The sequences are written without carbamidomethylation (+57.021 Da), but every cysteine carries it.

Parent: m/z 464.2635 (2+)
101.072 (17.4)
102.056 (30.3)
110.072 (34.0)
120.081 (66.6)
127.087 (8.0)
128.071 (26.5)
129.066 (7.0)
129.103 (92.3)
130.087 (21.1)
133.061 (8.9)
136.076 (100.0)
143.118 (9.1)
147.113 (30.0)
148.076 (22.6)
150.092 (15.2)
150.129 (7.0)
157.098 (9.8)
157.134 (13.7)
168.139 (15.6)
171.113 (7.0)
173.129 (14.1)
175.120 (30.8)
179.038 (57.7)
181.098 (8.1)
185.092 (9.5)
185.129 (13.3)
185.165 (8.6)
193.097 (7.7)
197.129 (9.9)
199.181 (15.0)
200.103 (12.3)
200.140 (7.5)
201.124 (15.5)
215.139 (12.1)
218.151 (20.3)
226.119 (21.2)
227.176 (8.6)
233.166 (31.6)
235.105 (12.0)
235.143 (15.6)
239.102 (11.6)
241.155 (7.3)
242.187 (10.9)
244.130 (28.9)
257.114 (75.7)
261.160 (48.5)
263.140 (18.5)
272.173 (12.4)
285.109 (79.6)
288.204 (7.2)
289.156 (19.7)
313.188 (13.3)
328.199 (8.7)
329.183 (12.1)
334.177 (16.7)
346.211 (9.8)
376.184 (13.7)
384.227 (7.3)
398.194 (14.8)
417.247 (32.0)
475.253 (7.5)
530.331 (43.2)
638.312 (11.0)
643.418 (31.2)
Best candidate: [+26.0157]-EEILAQAK
Certainty: probable
Alternatives: none
Mods: an acetaldehyde adduct on the N-terminus
Bonds covered: 6 of 7
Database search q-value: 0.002
Protein's organism: Homo sapiens
Measured neutral mass: 926.512 Da
Order not fixed by the main ion series: E1-E2
Marked peaks:
147.11	y1
218.15	y2
346.21	y3
417.25	y4
530.33	y5
643.42	y6
285.11	b2
398.19	b3
129.10	y1-H2O
130.09	y1-NH3
200.14	y2-H2O
201.12	y2-NH3
328.20	y3-H2O
329.18	y3-NH3
128.07	a1
257.11	a2
313.19	LAQ internal
384.23	LAQA internal
101.07	Imm-Q
102.06	Imm-E

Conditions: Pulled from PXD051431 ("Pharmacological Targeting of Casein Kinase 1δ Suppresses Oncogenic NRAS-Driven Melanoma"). The biological material was derived from Homo sapiens. Conditions of this sample: strain: SK-MEL-103; material: cells; treatment: bait: FLAG-S-NRAS Q61R; extract: tandem affinity purification (anti-FLAG then S-protein). The protein sample was treated with trypsin for digestion. MS instrument: Q Exactive | fragmentation: HCD.